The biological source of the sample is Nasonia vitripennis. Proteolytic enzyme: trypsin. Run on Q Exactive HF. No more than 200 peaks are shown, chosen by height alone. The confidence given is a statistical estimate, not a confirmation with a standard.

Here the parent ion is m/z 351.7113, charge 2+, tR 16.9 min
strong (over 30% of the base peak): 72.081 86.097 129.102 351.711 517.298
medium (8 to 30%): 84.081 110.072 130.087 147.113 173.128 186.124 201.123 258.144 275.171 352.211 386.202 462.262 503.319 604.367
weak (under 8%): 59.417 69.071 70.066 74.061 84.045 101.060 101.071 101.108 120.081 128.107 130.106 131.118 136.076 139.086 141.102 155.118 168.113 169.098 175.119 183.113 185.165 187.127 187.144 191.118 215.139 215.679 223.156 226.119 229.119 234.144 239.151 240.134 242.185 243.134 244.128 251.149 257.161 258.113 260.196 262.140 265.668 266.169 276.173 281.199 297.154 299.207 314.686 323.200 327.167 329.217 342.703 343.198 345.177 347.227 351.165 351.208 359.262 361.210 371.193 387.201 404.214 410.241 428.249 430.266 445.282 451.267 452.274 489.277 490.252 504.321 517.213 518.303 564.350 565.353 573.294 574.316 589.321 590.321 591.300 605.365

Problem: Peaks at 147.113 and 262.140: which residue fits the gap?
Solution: The separation is 115.027, consistent with aspartate (D) at residue mass 115.027.

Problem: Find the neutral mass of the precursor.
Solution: 701.408 Da, where the mass equals 2 times (m/z − 1.00728).

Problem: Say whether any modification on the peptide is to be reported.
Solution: No, nothing to report.

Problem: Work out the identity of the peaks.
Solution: 147.113 [y1]; 262.140 [y2]; 361.210 [y3]; 517.298 [y5]; 574.316 [y6]; 186.124 [b2]; 129.102 [y1-H2O]; 130.087 [y1-NH3]; 244.128 [y2-H2O]; 168.113 [b2-H2O]; 169.098 [b2-NH3]; 226.119 [b3-NH3]; 101.108 [a1]; 342.703 [p-H2O²⁺]; 343.198 [p-NH3²⁺]; 351.711 [p²⁺]; 371.193 [int GVVD]; 72.081 [imm. V]; 84.081 [imm. K-NH3]; 130.106 [y1-H2O 13C]; 187.127 [b2 13C]; 352.211 [p²⁺ 13C]; 518.303 [y5 13C]

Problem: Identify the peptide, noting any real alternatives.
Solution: KGGVVDK [fairly confident]

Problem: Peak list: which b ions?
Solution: b2.